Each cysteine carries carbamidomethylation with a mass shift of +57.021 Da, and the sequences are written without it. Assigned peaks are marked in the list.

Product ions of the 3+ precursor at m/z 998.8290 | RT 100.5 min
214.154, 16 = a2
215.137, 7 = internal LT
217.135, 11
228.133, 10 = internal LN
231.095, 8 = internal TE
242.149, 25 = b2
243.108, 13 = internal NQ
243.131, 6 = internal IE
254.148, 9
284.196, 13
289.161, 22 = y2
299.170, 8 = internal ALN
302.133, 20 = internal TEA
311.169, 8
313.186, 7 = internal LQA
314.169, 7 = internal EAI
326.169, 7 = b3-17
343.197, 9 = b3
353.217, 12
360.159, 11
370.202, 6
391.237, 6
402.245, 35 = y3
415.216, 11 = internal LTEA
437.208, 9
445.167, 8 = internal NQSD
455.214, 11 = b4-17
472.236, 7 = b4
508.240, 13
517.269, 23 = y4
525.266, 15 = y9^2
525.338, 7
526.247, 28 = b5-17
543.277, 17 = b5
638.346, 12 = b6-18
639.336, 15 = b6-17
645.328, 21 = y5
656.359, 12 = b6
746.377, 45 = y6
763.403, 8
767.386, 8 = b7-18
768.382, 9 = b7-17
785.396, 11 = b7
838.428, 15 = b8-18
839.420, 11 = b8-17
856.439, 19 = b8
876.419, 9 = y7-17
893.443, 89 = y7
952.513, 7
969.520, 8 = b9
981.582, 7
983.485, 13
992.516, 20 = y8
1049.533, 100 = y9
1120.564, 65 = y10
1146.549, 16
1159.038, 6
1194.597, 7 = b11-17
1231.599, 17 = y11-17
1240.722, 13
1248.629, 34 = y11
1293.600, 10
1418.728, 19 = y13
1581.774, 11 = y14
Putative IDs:
#1 QLTEAIEALNQSDYGLQAGVFTQDINR	0.99
Mods: none
Molecular formula: C129H204N36O46
Calculated mass: 2993.4730 Da
Matched intensity: 82%
Bond coverage: 20 of 26
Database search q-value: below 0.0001
Precursor neutral mass: 2993.465 Da
Order taken from the database: Q1-L2, N10-D13, G15-L16, N26-R27

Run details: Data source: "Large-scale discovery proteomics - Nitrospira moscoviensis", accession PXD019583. This one is from Nitrospira moscoviensis. Sample details: run type: fraction series; strain: M-1; genome: NZ_CP011801.1; material: cells; medium: NOB mineral salts medium with nitrite; setting: membrane bioreactor, steady state; extract: soluble protein fraction, high pH reversed-phase fractionated; fraction: high pH fraction 8. Protein cleavage by trypsin. Instrument | Q Exactive.